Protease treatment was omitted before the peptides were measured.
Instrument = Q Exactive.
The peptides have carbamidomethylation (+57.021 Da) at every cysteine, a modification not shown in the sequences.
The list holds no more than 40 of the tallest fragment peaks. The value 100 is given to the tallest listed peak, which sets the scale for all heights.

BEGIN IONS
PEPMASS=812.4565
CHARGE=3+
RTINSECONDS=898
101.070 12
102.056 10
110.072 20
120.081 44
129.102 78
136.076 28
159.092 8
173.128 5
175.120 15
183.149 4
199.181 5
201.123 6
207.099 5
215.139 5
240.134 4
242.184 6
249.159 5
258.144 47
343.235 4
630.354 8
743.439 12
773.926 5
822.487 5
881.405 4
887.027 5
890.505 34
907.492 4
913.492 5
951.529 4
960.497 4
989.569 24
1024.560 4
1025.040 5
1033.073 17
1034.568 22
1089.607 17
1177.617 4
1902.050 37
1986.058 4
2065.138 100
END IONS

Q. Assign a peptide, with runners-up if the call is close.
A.
* SGLIYEETRGVLKVFLENVIR - 90%

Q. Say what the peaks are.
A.
  175.120 y1
  630.354 y5
  743.439 y6
  890.505 y7
  989.569 y8
  822.487 y14^2
  887.027 y15^2
  1902.050 y16
  951.529 y16^2
  2065.138 y17
  1033.073 y17^2
  1089.607 y18^2
  258.144 b3
  1025.040 b18^2
  1024.560 y17-NH3^2
  240.134 b3-H2O
  242.184 internal LK
  102.056 imm E
  120.081 imm F
  136.076 imm Y

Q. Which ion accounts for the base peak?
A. The identity of the m/z 2065.138 peak is y17: the last 17 residues (YEETRGVLKVFLENVIR), charge 1+.

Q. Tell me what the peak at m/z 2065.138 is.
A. mz=2065.138; ion=y17; description=the last 17 residues (YEETRGVLKVFLENVIR), charge 1+

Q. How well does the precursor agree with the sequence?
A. Error -4.4 ppm vs. calculated m/z 812.4601.